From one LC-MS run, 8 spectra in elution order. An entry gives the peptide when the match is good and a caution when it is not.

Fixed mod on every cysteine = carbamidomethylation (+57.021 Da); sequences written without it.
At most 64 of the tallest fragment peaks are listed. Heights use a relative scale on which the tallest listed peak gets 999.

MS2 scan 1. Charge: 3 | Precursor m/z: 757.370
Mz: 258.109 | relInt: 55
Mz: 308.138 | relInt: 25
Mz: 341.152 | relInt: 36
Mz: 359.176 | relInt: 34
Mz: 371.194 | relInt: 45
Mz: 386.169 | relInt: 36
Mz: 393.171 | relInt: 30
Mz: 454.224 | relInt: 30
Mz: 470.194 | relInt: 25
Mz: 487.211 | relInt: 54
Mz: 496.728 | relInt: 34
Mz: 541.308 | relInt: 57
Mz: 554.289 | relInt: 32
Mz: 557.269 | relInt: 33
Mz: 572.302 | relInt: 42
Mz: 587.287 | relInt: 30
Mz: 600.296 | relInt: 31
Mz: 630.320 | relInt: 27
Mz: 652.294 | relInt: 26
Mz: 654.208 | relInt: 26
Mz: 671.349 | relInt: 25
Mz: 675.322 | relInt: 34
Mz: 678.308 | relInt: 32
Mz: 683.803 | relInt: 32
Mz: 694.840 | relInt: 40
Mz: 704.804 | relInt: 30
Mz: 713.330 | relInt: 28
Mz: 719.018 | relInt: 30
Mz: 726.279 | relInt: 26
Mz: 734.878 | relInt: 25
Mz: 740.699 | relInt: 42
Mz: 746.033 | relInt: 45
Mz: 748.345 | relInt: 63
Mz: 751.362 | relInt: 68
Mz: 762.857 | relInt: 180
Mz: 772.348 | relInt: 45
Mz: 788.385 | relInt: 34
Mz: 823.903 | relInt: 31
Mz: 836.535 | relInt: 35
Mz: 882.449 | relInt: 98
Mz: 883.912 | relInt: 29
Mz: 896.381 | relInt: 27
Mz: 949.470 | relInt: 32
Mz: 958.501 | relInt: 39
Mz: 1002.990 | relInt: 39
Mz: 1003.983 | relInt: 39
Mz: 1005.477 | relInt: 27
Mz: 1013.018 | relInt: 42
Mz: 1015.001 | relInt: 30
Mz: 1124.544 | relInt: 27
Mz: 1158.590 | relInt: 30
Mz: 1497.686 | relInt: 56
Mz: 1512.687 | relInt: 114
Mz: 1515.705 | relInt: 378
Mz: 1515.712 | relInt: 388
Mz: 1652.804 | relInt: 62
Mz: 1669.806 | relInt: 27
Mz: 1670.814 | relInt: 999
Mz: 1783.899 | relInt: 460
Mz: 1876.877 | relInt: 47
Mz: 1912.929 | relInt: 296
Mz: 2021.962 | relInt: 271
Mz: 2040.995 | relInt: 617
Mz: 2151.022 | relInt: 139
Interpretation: TQQEIPNAETMKQTESHAVK [0.90]
Mods: none
Chemical formula: C94H156N28O35S
Protein match: Uridine phosphorylase (udp, P12758)
Organism: Escherichia coli
Measured neutral mass: 2269.088 Da
Residues whose order the peaks leave open: T1-Q2, P6-A8, M11-E15, S16-K20
What each peak is: 1670.814 is y15; 2040.995 is y18; 1783.899 is y16; 1912.929 is y17; 2151.022 is y19-H2O; 751.362 is precursor-H2O 3+; 1652.804 is y15-H2O; 541.308 is y5; 258.109 is internal QE; 487.211 is b4; 371.194 is internal QEI; 572.302 is a5; 694.840 is y12 2+; 386.169 is internal QQE; 600.296 is b5; 1158.590 is y10; 630.320 is y11 2+; 470.194 is b4-NH3

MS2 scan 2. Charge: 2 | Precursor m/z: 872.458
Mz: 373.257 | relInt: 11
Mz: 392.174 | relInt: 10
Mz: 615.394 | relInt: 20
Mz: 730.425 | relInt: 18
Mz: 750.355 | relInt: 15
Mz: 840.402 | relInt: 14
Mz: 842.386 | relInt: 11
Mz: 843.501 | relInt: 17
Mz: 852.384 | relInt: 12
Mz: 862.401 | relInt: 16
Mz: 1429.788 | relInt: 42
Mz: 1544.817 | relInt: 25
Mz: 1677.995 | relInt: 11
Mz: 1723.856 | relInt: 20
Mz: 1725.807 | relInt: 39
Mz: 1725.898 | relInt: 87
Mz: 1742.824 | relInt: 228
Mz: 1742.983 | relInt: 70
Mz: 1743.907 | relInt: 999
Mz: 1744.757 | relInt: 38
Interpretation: GAADGTNWKIDNKVVR [0.90]
Mods: none
Chemical formula: C75H122N24O24
Protein match: D-galactose/methyl-galactoside binding periplasmic protein MglB (mglB, P0AEE5)
Organism: Escherichia coli
Measured neutral mass: 1742.901 Da
Residues whose order the peaks leave open: G1-A3, G5-K9, N12-K13, V14-R16
What each peak is: 1743.907 is precursor; 1429.788 is y12; 1544.817 is y13; 615.394 is y5; 730.425 is y6; 843.501 is y7; 373.257 is y3

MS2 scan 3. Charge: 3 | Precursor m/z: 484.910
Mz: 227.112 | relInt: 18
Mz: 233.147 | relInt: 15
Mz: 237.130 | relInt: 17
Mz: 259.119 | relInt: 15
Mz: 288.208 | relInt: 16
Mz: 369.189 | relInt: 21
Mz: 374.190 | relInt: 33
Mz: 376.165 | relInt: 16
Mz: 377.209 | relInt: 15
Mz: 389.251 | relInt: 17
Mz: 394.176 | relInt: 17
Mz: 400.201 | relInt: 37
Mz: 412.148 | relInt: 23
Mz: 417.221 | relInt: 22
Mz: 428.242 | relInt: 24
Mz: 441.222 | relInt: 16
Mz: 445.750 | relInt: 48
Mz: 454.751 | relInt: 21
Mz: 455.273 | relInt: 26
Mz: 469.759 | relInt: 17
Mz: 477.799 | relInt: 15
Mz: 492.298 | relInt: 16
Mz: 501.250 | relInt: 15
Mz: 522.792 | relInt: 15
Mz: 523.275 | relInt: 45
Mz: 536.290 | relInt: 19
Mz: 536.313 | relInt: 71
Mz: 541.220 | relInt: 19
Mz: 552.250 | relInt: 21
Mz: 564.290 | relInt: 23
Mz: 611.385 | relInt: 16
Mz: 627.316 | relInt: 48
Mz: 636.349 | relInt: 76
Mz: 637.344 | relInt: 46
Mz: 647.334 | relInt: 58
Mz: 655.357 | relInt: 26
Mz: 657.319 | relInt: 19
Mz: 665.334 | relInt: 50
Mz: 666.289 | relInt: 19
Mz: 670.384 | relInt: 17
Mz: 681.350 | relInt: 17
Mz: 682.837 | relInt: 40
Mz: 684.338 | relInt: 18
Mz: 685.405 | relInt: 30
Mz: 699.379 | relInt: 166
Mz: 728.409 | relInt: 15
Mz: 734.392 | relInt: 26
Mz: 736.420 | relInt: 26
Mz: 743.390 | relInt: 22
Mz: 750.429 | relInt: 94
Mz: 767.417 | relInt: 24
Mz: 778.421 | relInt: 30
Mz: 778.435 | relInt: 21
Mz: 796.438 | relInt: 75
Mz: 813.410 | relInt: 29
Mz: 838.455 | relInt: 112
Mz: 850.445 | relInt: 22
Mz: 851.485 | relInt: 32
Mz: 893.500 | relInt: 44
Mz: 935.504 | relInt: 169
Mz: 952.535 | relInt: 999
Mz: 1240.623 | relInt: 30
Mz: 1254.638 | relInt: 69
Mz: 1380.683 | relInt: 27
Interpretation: AQGEDPRYFTLR [0.99]
Mods: none
Chemical formula: C64H97N19O20
Protein match: ATP phosphoribosyltransferase (hisG, Q8X8T4)
Organism: Escherichia coli
Measured neutral mass: 1451.708 Da
Residues whose order the peaks leave open: A1-Q2, G3-D5, L11-R12
What each peak is: 952.535 is y7; 935.504 is y7-NH3; 699.379 is y5; 838.455 is y6-NH3; 536.313 is y4; 627.316 is y10 2+; 682.837 is y11-NH3 2+; 778.421 is internal PRYFTL; 428.242 is y6 2+; 564.290 is internal PRYF; 417.221 is internal PRY; 369.189 is internal DPR; 389.251 is y3; 288.208 is y2

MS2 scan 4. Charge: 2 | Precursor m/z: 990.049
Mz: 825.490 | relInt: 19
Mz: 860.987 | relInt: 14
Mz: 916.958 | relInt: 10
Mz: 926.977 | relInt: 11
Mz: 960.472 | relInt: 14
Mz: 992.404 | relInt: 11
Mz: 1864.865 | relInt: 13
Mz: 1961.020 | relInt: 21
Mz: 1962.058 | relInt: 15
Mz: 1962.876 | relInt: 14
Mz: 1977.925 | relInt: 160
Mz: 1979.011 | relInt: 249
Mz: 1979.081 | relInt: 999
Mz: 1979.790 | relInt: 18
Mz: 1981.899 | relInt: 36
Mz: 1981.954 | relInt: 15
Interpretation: SATPEQELGKLPLGSRPAK [0.60]
Measured neutral mass: 1978.083 Da
What each peak is: 1979.081 is precursor; 825.490 is y8

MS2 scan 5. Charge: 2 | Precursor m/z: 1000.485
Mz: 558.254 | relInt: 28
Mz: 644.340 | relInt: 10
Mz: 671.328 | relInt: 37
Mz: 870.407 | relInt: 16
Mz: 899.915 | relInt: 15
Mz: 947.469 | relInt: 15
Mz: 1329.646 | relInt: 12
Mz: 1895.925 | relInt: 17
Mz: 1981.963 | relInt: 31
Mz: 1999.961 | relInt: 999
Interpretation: FLHCLPAFHDDQTTLGK [0.60]
Measured neutral mass: 1998.955 Da
What each peak is: 1999.961 is precursor; 671.328 is b5; 558.254 is b4; 870.407 is y15 2+; 1329.646 is y12

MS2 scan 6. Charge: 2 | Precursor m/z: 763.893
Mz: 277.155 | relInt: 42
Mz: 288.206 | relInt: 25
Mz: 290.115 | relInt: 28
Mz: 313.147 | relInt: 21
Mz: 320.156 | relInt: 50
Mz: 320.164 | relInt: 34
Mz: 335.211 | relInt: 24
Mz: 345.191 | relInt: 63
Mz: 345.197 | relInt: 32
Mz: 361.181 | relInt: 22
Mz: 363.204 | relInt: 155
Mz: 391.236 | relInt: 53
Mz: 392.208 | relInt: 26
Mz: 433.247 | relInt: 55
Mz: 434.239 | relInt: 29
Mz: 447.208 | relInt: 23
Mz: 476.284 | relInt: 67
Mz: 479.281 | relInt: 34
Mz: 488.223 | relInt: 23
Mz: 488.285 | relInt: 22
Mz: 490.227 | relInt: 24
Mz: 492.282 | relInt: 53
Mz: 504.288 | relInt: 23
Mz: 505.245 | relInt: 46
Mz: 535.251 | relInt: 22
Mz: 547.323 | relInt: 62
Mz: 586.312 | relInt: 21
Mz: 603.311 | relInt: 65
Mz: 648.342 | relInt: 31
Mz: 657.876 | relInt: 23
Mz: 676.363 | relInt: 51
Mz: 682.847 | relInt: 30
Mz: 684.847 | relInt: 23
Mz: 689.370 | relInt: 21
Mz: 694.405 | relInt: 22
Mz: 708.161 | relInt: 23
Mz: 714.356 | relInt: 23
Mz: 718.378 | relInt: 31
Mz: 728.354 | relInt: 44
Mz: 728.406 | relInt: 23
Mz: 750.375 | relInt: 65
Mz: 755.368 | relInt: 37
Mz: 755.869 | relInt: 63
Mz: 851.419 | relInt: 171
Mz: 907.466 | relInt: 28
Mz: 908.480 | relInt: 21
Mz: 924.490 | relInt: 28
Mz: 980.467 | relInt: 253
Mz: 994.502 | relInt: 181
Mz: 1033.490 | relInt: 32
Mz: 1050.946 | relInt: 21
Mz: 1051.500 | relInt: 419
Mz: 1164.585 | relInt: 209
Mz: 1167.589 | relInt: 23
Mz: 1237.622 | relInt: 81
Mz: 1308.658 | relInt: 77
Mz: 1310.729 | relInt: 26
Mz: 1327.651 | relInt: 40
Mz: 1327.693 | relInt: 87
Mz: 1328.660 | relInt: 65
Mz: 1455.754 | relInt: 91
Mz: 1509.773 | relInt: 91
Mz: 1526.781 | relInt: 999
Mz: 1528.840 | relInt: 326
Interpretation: AKYIAETFLEDAR [0.99]
Mods: none
Chemical formula: C69H107N17O22
Protein match: Purine nucleoside phosphorylase DeoD-type (deoD, P0ABP9)
Organism: Escherichia coli
Measured neutral mass: 1525.771 Da
Residues whose order the peaks leave open: D11-R13
What each peak is: 1526.781 is precursor; 1051.500 is y9; 980.467 is y8; 1164.585 is y10; 851.419 is y7; 363.204 is b3; 1455.754 is y12; 476.284 is b4; 603.311 is y5; 750.375 is y6; 345.191 is b3-H2O; 547.323 is b5; 676.363 is b6; 1327.651 is y11; 1033.490 is y9-H2O; 924.490 is b8; 907.466 is b8-NH3; 335.211 is a3; 490.227 is y4; 361.181 is y3

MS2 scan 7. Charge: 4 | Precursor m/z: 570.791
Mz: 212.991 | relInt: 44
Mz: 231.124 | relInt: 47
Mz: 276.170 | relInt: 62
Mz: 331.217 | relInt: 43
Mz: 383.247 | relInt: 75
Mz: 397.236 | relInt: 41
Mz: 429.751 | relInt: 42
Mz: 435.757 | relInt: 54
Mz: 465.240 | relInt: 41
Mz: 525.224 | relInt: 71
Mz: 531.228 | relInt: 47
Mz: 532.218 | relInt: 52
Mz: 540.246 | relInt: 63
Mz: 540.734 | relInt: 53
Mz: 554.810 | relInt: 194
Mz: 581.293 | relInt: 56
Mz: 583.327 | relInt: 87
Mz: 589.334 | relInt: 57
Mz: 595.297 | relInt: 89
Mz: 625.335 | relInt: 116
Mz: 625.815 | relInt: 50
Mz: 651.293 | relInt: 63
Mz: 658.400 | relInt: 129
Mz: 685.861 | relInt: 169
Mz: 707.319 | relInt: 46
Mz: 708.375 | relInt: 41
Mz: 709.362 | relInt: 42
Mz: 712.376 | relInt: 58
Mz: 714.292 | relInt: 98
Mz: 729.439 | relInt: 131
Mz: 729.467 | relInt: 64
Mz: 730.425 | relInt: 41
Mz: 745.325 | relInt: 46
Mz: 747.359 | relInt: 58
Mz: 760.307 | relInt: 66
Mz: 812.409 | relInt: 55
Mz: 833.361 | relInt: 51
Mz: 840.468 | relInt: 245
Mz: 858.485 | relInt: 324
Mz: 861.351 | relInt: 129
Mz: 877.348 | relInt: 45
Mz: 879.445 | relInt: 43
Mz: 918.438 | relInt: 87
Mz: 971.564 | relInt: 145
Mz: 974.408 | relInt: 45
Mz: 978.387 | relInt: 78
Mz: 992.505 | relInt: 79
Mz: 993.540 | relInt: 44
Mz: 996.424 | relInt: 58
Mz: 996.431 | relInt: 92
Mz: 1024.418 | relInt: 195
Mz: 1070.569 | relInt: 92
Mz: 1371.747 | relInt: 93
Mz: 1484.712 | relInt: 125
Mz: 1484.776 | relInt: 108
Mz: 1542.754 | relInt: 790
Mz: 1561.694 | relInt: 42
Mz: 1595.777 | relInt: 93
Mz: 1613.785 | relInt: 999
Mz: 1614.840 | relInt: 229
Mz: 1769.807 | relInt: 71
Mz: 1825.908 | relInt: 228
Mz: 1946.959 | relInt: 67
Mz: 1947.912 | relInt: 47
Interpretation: ATYTQTHMDFIIEAFKHVK [0.90]
Mods: none
Chemical formula: C105H158N26O29S
Protein match: Tryptophanase (tnaA, Q8XB34)
Organism: Escherichia coli
Measured neutral mass: 2279.135 Da
Residues whose order the peaks leave open: A1-T6, H7-D9, F10-I11, H17-K19
What each peak is: 858.485 is y7; 840.468 is y7-H2O; 1614.840 is y13; 1825.908 is y15-H2O; 971.564 is y8; 729.439 is y6; 658.400 is y5; 383.247 is y3; 525.224 is b9 2+; 1769.807 is b15; 429.751 is y7 2+

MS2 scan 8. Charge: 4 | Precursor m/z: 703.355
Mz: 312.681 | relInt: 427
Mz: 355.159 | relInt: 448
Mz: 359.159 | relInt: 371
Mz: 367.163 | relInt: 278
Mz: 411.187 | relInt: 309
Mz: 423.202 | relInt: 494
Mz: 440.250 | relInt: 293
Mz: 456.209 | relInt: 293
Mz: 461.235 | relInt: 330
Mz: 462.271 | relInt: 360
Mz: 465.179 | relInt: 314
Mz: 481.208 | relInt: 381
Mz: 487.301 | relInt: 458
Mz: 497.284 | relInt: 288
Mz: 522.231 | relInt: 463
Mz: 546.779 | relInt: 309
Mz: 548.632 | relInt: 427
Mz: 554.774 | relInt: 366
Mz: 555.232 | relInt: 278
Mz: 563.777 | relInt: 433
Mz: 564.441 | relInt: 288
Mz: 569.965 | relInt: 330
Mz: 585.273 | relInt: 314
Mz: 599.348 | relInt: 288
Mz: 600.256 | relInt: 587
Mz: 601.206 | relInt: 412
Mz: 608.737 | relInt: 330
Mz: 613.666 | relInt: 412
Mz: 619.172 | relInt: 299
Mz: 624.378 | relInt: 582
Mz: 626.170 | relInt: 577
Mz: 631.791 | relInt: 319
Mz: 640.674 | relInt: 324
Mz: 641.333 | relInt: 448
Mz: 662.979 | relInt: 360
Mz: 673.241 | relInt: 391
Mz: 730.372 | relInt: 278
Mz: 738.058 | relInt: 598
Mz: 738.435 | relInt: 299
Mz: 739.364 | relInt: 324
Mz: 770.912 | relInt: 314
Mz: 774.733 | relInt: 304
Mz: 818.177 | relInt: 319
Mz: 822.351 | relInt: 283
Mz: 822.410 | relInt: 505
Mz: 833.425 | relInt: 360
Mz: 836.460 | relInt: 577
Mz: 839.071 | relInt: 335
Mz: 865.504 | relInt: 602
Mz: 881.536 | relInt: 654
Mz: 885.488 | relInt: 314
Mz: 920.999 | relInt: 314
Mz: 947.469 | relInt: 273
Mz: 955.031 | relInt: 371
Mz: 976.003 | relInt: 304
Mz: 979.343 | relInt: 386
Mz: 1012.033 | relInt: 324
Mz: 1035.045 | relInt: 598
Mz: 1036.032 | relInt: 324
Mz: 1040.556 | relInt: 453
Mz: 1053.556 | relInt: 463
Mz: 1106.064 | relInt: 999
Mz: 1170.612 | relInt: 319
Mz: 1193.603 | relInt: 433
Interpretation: NELNEAAETLANFLKDDANIHAIQR [0.90]
Mods: none
Chemical formula: C120H192N36O42
Protein match: Phosphoheptose isomerase (gmhA, P63225)
Organism: Escherichia coli
Measured neutral mass: 2809.391 Da
Residues whose order the peaks leave open: N1-N4, E8-T9, L10-N12, F13-I20, A22-R25
What each peak is: 1106.064 is y20 2+; 1035.045 is y18 2+; 600.256 is b5; 487.301 is y4; 312.681 is y5 2+; 613.666 is y16 3+; 1170.612 is y21 2+; 770.912 is y13 2+

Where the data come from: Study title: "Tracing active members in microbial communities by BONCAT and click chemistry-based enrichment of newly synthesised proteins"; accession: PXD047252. The study's record names Saccharomyces cerevisiae and Escherichia coli str. K-12 substr. W3110. The sample: extract: newly synthesised protein eluate (amino acid-blocked streptavidin beads). The protease used was trypsin. MS used: Bruker Daltonics timsTOF series.